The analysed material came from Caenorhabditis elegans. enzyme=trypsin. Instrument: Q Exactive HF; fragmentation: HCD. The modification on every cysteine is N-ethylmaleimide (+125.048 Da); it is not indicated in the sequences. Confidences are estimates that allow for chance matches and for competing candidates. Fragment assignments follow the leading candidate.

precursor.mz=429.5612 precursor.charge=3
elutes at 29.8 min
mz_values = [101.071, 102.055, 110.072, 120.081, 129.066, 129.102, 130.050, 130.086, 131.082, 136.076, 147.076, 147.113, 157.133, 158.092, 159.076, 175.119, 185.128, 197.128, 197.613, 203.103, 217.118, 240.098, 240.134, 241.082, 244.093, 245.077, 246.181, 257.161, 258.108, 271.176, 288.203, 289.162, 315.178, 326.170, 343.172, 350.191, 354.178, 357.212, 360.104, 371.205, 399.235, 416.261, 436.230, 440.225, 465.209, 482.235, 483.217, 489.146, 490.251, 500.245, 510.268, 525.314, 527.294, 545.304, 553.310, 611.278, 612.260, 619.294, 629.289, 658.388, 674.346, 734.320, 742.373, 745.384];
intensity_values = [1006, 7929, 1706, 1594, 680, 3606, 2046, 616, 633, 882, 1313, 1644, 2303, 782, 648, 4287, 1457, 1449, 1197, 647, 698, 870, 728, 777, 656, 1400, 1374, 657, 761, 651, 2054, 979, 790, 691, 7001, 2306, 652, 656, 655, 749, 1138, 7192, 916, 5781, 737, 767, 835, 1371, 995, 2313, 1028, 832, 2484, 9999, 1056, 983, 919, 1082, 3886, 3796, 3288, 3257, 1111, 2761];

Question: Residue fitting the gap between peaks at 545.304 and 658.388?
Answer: With a residue mass of 113.084, leucine or isoleucine (L/I) matches the gap of 113.084.

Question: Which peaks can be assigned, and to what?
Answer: y1+ +R 175.119, y2+ +I 288.203, y3+ +Q 416.261, y4+ +E 545.304, y5+ +L 658.388, b2+ +KQ 257.161, b3+ +N 371.205, b4+ +E 500.245, b5+ +E 629.289, b6+ +L 742.373, y1-NH3+ 158.092, y2-NH3+ 271.176, y3-NH3+ 399.235, y4-H2O+ 527.294, b2-NH3+ 240.134, b2-H2O++ 120.081, b3-NH3+ 354.178, b4-H2O+ 482.235, b4-NH3+ 483.217, b5-H2O+ 611.278, b5-NH3+ 612.260, imm Q 101.071, imm E 102.055

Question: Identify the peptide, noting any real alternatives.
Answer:
* KQNEELEQIR 0.99